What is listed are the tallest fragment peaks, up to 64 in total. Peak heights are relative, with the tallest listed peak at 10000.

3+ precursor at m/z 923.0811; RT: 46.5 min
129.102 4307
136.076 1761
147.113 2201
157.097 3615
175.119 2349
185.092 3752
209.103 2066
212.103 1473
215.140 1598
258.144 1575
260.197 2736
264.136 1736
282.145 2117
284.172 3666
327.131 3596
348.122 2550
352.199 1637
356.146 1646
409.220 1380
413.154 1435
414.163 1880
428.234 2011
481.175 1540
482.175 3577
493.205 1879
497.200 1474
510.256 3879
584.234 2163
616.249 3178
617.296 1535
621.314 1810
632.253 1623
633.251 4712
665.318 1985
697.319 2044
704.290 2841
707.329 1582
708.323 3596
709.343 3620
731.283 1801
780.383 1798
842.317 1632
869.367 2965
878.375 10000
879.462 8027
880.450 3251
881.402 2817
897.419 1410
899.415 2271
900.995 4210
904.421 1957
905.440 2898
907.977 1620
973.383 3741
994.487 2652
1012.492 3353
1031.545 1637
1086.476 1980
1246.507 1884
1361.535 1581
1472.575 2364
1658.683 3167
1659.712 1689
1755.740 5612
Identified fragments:
y1+ +K 147.113
y2+ +H 284.172
y5+ +C[+57.0215]GD 616.249
y6+ +D 731.283
y8+ +NQ 973.383
y9+ +L 1086.476
y10+ +C[+57.0215] 1246.507
y11+ +D 1361.535
y14+ +PSL 1658.683
y15+ +P 1755.740
y15++ 878.375
b2+ +SP 185.092
b9+ 899.415
b10+ +L 1012.492
y1-H2O+ 129.102
y7-NH3+ 842.317
y15-H2O++ 869.367
b9-H2O+ 881.402
b10-H2O+ 994.487
a2+ 157.097
int(PPS-H2O) 264.136
int(PPS) 282.145
int(PND) 327.131
int(PNDS) 414.163
int(PPSLD) 510.256
Best hit: SPLPNDSTSLPPSLDC[+57.0215]LNQDC[+57.0215]GDHK
Certainty: almost certain
Modified residues: carbamidomethylation on C16 and carbamidomethylation on C21 | Calculated monoisotopic mass: 2766.2225 Da | Precursor error: -0.4 ppm | Explained intensity: 47% | Bond coverage: 12 of 24 | Protein match: Protein EVI2B (EVI2B, P34910) | Residues: 364-388 | Protein's organism: Homo sapiens | Stretches of unproven order: S1-P2, L3-S9, P12-L14, N18-Q19, C21-D23

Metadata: Sample origin: Homo sapiens. Sample conditions: clinical group: histologically normal; time: adult; material: monocytes; extract: basic reversed-phase peptide fractionation; method: basic reversed-phase fractionation, LTQ Orbitrap Elite; fraction: 07. Fragmentation mode: HCD.